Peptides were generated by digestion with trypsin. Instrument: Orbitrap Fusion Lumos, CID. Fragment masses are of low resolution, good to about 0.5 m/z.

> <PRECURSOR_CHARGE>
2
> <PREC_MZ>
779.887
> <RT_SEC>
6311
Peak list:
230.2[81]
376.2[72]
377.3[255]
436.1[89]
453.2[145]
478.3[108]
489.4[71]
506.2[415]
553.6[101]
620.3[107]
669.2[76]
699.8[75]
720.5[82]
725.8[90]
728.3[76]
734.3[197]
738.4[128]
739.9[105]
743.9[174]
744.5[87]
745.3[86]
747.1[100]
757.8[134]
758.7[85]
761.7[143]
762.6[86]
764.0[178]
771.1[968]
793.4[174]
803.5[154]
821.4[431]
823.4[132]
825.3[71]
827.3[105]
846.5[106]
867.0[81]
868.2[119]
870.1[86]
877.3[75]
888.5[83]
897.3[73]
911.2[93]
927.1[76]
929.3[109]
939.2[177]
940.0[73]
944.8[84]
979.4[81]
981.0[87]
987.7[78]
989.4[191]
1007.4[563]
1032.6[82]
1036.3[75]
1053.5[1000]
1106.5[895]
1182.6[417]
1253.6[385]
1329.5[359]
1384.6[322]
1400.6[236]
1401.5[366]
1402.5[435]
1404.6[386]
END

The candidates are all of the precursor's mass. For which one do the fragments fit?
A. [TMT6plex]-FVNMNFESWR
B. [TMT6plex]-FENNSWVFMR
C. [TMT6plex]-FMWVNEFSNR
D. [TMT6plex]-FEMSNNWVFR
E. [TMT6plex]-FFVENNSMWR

Answer: B
Matched b and y ions: 3 for A, 15 for B, 6 for C, 5 for D and 4 for E.

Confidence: 99%
Fragment annotation: [(453.2, "y3 +FMR"), (738.4, "y5 +WV"), (825.3, "y6 +S"), (1053.5, "y8 +NN"), (1182.6, "y9 +E"), (377.3, "b1 +[TMT6plex]-F"), (506.2, "b2 +E"), (620.3, "b3 +N"), (734.3, "b4 +N"), (821.4, "b5 +S"), (1007.4, "b6 +W"), (1106.5, "b7 +V"), (1253.6, "b8 +F"), (1384.6, "b9 +M"), (436.1, "y3-17"), (1036.3, "y8-17"), (989.4, "b6-18"), (478.3, "a2"), (793.4, "a5"), (979.4, "a6"), (771.1, "precursor-18^2")]